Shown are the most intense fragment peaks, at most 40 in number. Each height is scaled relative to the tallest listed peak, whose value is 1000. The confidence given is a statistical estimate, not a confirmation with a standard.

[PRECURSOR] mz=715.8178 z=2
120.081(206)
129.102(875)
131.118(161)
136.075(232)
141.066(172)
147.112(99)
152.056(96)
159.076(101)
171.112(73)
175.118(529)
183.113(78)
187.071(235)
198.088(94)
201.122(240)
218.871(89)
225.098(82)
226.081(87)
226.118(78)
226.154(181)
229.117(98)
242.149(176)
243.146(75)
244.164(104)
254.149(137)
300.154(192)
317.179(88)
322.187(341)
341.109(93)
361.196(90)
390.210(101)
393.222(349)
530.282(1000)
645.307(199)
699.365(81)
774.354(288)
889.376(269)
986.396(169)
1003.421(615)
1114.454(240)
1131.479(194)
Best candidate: ADLQNDEDHAFR
Certainty: near certain, 99%
Formula: C59H87N19O23
Precursor error: -0.8 ppm
Share of listed intensity explained: 63%
Backbone bonds with an ion: 10 of 11
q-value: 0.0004
Observed mass: 1429.621 Da
Order taken from the database: A1-D2
Fragment assignments: 530.282 = y4 | 1003.421 = y8 | 175.118 = y1 | 393.222 = y3 | 322.187 = y2 | 774.354 = y6 | 889.376 = y7 | 201.122 = internal DL-CO | 1114.454 = y9-NH3 | 187.071 = b2 | 120.081 = imm(F) | 645.307 = y5 | 1131.479 = y9 | 300.154 = b3 | 242.149 = internal LQ | 986.396 = y8-NH3 | 159.076 = a2 | 229.117 = internal DL

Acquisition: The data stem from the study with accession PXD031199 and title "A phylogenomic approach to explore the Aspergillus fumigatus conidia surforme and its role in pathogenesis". Conditions of this sample: material: conidial surface peptides (trypsin shaving); medium: potato dextrose agar. Digestion was done with trypsin. Instrument: Q Exactive HF.